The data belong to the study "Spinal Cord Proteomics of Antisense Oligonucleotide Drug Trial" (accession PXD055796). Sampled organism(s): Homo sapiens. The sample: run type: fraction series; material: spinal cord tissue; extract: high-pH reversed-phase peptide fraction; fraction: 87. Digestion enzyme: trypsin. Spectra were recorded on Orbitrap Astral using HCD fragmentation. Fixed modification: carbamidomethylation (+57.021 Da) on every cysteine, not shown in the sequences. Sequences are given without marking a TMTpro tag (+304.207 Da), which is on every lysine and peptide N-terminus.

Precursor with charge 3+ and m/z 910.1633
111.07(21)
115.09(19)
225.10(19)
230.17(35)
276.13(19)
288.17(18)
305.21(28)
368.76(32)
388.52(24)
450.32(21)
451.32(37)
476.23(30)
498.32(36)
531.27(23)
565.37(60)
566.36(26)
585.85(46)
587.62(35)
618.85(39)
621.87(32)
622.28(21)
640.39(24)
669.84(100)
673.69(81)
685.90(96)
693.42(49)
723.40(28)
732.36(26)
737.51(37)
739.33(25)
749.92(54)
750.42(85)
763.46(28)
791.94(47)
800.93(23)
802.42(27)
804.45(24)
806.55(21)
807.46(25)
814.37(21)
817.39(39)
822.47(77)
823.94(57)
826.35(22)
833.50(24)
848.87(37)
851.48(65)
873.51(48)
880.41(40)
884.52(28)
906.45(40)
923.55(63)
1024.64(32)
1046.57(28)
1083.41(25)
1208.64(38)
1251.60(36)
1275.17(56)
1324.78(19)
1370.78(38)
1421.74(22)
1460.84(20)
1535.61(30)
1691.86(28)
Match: KAESFAQEM[+15.9949]FIEQNK
Chance of being right: 99%
Chemical formula: C103[13C]21H197N23[15N]6O36S
Theoretical neutral mass: 2727.4723 Da
Share of listed intensity explained: 28%
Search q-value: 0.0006
Source protein: Shootin-1 (SHTN1, A0MZ66)
Protein positions: 230-244
Protein's organism: Homo sapiens
Precursor neutral mass: 2727.468 Da
Ions assigned:
  305.21 cleaved tag
  451.32 y(1)
  565.37 y(2)
  621.87 b(6)++
  685.90 b(7)++
  693.42 y(3)
  737.51 b(1)
  750.42 b(8)++
  804.45 y(4)-H2O
  822.47 y(4)
  823.94 b(9)++
  1024.64 b(4)
  1370.78 b(7)